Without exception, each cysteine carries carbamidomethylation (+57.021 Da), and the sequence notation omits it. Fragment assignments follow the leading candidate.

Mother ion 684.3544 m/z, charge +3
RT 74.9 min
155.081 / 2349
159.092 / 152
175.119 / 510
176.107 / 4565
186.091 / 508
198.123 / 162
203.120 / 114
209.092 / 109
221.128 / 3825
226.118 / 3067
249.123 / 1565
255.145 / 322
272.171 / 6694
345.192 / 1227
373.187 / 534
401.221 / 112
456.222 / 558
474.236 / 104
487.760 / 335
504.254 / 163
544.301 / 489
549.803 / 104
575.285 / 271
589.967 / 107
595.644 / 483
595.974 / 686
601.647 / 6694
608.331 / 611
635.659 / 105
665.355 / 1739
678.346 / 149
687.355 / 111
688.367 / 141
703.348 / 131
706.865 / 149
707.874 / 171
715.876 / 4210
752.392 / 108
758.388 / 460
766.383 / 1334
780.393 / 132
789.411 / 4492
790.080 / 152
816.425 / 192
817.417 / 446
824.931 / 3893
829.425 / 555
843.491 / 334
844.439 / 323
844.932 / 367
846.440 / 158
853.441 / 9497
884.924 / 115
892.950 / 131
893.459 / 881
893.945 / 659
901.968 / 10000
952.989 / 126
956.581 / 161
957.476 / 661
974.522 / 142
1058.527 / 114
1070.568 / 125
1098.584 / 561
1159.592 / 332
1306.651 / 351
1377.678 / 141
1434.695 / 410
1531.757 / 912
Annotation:
175.12 y1
272.17 y2
974.52 y8
487.76 y8(2+)
544.30 y9(2+)
608.33 y10(2+)
665.36 y11(2+)
715.88 y12(2+)
789.41 y13(2+)
824.93 y14(2+)
853.44 y15(2+)
901.97 y16(2+)
601.65 y16(3+)
249.12 b2
474.24 b5
255.15 y2-NH3
687.36 y5-NH3
758.39 y6-NH3
829.43 y7-NH3
1070.57 y9-NH3
706.87 y12-H2O(2+)
816.43 y14-NH3(2+)
844.44 y15-H2O(2+)
844.93 y15-NH3(2+)
893.46 y16-NH3(2+)
456.22 b5-H2O
817.42 b15-NH3(2+)
221.13 a2
678.35 parent-H2O(3+)
155.08 internal-PG
226.12 internal-PGA
373.19 internal-PGAF
504.25 internal-AFRE
Potential peptides:
#1 FTPGAFTNQIQAAFREPR (confidence 0.99)
Mods: none; Molecular formula: C93H139N27O26; Mass error: +1.4 ppm; Explained intensity: 80%; Bond coverage: 11 of 17; Protein match: Small ribosomal subunit protein uS2 (100116902, A0A7M7H7K0); Order taken from the database: F1-T2, Q11-E16

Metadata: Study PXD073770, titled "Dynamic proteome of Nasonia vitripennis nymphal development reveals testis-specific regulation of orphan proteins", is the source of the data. Sample: Nasonia vitripennis. The peptides come from proteins digested with trypsin. MS/MS acquired on Q Exactive HF.